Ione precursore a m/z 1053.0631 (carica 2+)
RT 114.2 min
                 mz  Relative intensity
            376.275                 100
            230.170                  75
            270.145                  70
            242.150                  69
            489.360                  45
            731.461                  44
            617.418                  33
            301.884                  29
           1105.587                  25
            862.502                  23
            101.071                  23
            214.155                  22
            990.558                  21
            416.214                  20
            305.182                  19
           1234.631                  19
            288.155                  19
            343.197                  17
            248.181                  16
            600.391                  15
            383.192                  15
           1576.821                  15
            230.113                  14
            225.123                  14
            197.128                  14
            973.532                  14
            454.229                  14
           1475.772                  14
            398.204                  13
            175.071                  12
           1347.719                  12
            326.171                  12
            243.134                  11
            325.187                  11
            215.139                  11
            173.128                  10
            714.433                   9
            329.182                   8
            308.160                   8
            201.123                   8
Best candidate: SSIQITGALEDQMNQLK[+229.1629] (prob. 0.99)
Modifications: a TMT 6/10/11-plex tag on K17 | Error: +3.8 ppm | From protein: Alpha-actinin-2 (Actn2, Q9JI91) | Measured neutral mass: 2104.112 Da | Order not fixed by the main ion series: G7-A8
Ion assignments: 376.275 (y(1)), 230.170 (whole tag), 270.145 (b(3)-H2O), 242.150 (internal-IQ), 489.360 (y(2)), 731.461 (y(4)), 617.418 (y(3)), 1105.587 (y(7)), 862.502 (y(5)), 101.071 (Q immonium), 214.155 (internal-IQ-CO), 990.558 (y(6)), 416.214 (b(4)), 1234.631 (y(8)), 288.155 (b(3)), 343.197 (internal-QIT), 600.391 (y(3)-NH3), 1576.821 (y(12)), 230.113 (internal-TGA), 225.123 (internal-LE-H2O), 197.128 (internal-IT-H2O), 973.532 (y(6)-NH3), 1475.772 (y(11)), 398.204 (b(4)-H2O), 175.071 (b(2)), 1347.719 (y(9)), 243.134 (internal-LE), 325.187 (internal-QIT-H2O), 215.139 (internal-IT), 173.128 (internal-SI-CO), 714.433 (y(4)-NH3), 329.182 (internal-SIQ), 201.123 (internal-SI)

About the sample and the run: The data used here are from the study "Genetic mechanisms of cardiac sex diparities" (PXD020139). Sample organism: Mus musculus. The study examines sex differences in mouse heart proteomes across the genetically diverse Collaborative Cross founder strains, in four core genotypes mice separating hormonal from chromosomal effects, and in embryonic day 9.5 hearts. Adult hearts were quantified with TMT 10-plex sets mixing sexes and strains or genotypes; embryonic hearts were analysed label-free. Conditions of this sample: material: heart; mixed conditions: sexes and strains or genotypes in one TMT set; fraction: 3. The digest was prepared with trypsin. Spectra were recorded on Q Exactive HF using HCD fragmentation.